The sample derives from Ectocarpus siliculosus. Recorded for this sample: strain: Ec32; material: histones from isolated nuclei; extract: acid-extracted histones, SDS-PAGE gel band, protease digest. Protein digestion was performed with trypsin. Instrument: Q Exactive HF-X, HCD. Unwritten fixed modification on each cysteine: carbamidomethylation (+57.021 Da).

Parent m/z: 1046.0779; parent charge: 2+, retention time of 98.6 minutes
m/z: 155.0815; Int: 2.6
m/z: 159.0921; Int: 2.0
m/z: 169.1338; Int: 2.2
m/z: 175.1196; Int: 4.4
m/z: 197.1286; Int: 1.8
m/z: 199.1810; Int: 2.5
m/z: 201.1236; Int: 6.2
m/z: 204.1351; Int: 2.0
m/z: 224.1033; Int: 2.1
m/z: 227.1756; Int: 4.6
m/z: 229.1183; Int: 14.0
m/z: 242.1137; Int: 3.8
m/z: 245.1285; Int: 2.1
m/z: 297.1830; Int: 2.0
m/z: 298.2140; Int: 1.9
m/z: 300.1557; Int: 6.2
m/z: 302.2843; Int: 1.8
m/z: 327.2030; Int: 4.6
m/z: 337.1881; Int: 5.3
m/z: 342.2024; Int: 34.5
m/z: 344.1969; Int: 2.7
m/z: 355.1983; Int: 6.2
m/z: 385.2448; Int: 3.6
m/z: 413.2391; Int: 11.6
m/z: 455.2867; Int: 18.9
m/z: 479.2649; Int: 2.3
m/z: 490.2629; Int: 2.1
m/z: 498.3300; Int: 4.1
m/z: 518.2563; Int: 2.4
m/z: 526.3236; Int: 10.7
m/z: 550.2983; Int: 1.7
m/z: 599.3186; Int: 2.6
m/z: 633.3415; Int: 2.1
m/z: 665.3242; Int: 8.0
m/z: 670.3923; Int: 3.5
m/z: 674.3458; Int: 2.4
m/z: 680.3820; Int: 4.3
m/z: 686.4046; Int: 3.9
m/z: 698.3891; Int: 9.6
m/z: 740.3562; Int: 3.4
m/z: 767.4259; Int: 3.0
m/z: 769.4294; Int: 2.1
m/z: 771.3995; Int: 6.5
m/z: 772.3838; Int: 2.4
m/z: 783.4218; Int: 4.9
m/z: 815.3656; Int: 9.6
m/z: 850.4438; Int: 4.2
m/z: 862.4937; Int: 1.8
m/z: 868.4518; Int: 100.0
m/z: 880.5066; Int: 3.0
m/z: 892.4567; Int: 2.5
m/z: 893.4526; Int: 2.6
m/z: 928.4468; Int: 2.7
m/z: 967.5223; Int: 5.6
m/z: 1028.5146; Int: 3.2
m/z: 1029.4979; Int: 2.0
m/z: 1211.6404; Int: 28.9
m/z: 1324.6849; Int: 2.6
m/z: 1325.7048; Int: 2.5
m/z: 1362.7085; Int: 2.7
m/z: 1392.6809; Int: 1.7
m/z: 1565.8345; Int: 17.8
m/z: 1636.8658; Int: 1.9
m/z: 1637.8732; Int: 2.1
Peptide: DIILAPGSLPFVPPGVQADGK, firm
Modifications: none; Chemical formula: C97H155N23O28; Calculated mass: 2090.1412 Da; Error: +0.0 ppm; Matched intensity: 73%; Protein: Dihydrolipoamide dehydrogenase (GCSL, D8LL48); Taxon: Ectocarpus siliculosus; Observed mass: 2090.141 Da
Ion assignments: y2 at 204.14, y5 at 518.26, y7 at 674.35, y8 at 771.40, y9 at 868.45, y10 at 967.52, y12 at 1211.64, y16 at 1565.83, y16++ at 783.42, y17 at 1636.87, b2 at 229.12, b3 at 342.20, b4 at 455.29, b5 at 526.32, b8 at 767.43, b9 at 880.51, y6-H2O at 599.32, y9-H2O at 850.44, a2 at 201.12, a5 at 498.33, internal PG at 155.08, internal VP-CO at 169.13, internal VP at 197.13, internal II-CO at 199.18, internal PGS-H2O at 224.10, internal II at 227.18, internal PGS at 242.11, internal PF at 245.13, internal ILA at 298.21, internal PFV at 344.20, internal PGSL at 355.20, internal PPGVQ at 479.26, internal PPGVQA at 550.30, y17 iso1 at 1637.87